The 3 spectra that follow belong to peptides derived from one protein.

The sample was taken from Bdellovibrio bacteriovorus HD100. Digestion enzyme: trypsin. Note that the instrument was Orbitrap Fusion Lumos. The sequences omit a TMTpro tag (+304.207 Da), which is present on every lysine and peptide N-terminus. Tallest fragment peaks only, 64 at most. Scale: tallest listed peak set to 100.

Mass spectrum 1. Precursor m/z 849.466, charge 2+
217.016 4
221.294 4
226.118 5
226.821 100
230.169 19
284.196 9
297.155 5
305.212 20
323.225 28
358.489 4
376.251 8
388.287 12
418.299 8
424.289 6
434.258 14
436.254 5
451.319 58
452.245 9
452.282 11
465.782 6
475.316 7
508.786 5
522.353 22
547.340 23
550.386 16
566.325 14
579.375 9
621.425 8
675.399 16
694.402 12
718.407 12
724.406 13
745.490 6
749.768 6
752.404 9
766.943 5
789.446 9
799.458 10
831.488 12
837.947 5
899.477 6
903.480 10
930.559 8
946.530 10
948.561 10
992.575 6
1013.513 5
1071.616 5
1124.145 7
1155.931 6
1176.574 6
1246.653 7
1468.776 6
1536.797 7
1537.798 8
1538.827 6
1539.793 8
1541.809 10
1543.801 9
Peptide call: FNWFNYAK
Match confidence: 0.99
Peak identities: cleaved tag (305.212); a1 (424.289); y1 (451.319); b1 (452.282); y2 (522.353); b2 (566.325); a3 (724.406); b3 (752.404); y4 (799.458); b4 (899.477); y5 (946.530); b5 (1013.513); b6 (1176.574); y7 (1246.653)

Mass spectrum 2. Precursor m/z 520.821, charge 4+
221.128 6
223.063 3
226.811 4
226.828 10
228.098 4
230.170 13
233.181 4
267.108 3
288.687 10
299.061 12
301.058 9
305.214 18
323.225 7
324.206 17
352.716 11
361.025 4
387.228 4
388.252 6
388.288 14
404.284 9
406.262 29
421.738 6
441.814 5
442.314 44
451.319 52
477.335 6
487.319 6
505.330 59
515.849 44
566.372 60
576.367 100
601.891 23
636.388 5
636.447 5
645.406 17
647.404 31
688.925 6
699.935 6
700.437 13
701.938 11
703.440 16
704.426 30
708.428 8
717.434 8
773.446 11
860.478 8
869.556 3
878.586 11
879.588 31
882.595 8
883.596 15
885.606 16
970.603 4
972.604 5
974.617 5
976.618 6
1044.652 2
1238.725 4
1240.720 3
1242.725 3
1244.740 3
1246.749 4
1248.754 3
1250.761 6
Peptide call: TVAAGSSATFKK
Match confidence: 0.99
Peak identities: cleaved tag (305.214); b1 (406.262); y2²⁺ (442.314); y1 (451.319); a2 (477.335); b2-H2O (487.319); b2 (505.330); y3²⁺ (515.849); y4²⁺ (566.372); b3 (576.367); y5²⁺ (601.891); y6²⁺ (645.406); b4 (647.404); y7²⁺ (688.925); b5 (704.426); y8-H2O²⁺ (708.428); y8²⁺ (717.434); b6-H2O (773.446); b7-H2O (860.478)

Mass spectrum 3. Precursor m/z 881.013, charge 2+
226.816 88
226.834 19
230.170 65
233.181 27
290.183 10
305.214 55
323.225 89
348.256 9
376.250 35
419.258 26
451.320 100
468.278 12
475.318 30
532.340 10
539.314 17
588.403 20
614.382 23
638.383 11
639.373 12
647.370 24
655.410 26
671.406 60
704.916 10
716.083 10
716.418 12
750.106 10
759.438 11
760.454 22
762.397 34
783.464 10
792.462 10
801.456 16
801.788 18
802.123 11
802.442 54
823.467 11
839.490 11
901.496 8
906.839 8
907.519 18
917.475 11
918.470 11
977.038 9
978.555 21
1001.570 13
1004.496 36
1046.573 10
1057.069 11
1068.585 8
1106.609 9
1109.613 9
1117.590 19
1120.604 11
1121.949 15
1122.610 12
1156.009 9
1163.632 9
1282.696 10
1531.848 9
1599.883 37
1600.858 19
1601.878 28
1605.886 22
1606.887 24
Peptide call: AVIGDFAQGFK
Match confidence: 0.99
Peak identities: cleaved tag (305.214); a1 (348.256); b1 (376.250); y1 (451.320); b2 (475.318); b3 (588.403); y3-NH3 (638.383); y3 (655.410); b5 (760.454); y4 (783.464); b6 (907.519); b7 (978.555); y6 (1001.570); b8 (1106.609); b9 (1163.632)

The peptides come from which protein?
Molybdopterin oxidoreductase, iron-sulfur binding subunit (hmoA, Q6MML9).

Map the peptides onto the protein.
AVIGDFAQGFK (203-213), TVAAGSSATFKK (717-728), FNWFNYAK (898-905).

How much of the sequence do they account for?
31 of 1033 residues, which is 3%.